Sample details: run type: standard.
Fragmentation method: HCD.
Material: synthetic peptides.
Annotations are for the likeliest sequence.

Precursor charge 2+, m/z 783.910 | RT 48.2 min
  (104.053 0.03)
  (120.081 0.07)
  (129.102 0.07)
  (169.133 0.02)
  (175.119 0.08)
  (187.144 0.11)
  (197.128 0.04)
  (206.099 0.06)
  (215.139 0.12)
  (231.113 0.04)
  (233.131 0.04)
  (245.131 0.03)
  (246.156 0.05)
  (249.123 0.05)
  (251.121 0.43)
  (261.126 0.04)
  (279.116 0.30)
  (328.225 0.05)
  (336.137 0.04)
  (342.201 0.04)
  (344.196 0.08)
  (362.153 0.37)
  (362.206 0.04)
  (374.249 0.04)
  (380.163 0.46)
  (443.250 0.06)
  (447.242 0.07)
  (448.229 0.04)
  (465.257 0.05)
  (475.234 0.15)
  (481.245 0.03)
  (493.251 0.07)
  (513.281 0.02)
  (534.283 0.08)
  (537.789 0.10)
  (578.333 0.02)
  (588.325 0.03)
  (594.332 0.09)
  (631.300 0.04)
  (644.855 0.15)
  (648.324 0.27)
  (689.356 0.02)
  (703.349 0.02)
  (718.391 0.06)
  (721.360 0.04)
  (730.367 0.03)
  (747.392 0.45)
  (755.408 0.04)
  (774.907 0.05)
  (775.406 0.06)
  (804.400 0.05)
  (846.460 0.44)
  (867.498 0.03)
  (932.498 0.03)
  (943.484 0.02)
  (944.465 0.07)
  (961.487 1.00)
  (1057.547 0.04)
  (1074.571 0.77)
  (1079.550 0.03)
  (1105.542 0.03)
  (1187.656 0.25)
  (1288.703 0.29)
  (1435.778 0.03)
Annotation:
- y1, 175.119
- y2, 246.156
- y3, 374.249
- y4, 534.283
- y5, 648.324
- y6, 747.392
- y7, 846.460
- y8, 961.487
- y8²⁺, 481.245
- y9, 1074.571
- y9²⁺, 537.789
- y10, 1187.656
- y10²⁺, 594.332
- y11, 1288.703
- y11²⁺, 644.855
- y12, 1435.778
- y12²⁺, 718.391
- b2, 279.116
- b3, 380.163
- b4, 493.251
- b6, 721.360
- y5-NH3, 631.300
- y6-NH3, 730.367
- y8-H2O, 943.484
- y8-NH3, 944.465
- y9-NH3, 1057.547
- b3-H2O, 362.153
- b4-H2O, 475.234
- b5-H2O, 588.325
- b6-H2O, 703.349
- a2, 251.121
- precursor-H2O²⁺, 774.907
- int TL-CO, 187.144
- int TL-H2O, 197.128
- int TL, 215.139
- int FT-H2O, 231.113
- int FT, 249.123
- int TLL, 328.225
- int LLD, 342.201
- int FTL-H2O, 344.196
- int FTL, 362.206
- int TLLD, 443.250
- immonium M, 104.053
- immonium F, 120.081
- precursor-H2O²⁺ 13C, 775.406
Call: MFTLLDVVNC(cam)KAR
How sure: high, 99%
Mods: carbamidomethylation on C10
Elemental formula: C68H115N19O19S2
Bonds covered: 12 of 12